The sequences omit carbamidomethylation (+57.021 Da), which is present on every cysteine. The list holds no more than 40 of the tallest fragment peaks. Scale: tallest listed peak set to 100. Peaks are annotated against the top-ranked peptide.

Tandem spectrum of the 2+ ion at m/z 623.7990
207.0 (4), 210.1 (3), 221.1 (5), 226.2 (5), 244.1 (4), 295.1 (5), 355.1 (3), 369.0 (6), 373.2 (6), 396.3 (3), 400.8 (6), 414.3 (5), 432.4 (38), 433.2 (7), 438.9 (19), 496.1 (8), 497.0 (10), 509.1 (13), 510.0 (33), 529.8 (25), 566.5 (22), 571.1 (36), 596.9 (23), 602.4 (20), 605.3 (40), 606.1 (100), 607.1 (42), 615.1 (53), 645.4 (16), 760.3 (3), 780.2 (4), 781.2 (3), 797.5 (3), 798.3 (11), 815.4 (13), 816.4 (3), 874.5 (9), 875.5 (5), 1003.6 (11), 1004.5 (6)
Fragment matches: 226.2 b2-18; 244.1 b2; 355.1 b3-18; 373.2 b3; 414.3 y4-18; 432.4 y4; 433.2 y4 M+1; 566.5 y10^2; 602.4 b5; 615.1 prec-18^2; 645.4 y6; 760.3 y7; 797.5 b7-18; 798.3 b7-17; 815.4 b7; 816.4 b7 M+1; 874.5 y8; 875.5 y8 M+1; 1003.6 y9; 1004.5 y9 M+1
First choice: N(deam)KENDNVPSTK
Posterior probability: 95%
Other possibilities: nothing close
Modified residues: deamidation on N1; Error: -0.2 ppm; Explained intensity: 38%; Cleavages seen: 6 of 10; Protein: Transcription regulatory protein SNF12 (SNF12, P53628); Species: Saccharomyces cerevisiae

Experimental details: Sample species: Saccharomyces cerevisiae. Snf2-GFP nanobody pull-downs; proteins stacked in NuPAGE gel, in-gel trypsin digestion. Recorded for this sample: material: Snf2-GFP affinity purification; extract: GFP nanobody pull-down, in-gel trypsin digest. Protease: trypsin. Measured on Orbitrap Fusion. MS2 resolution: low (0.5 m/z tolerance).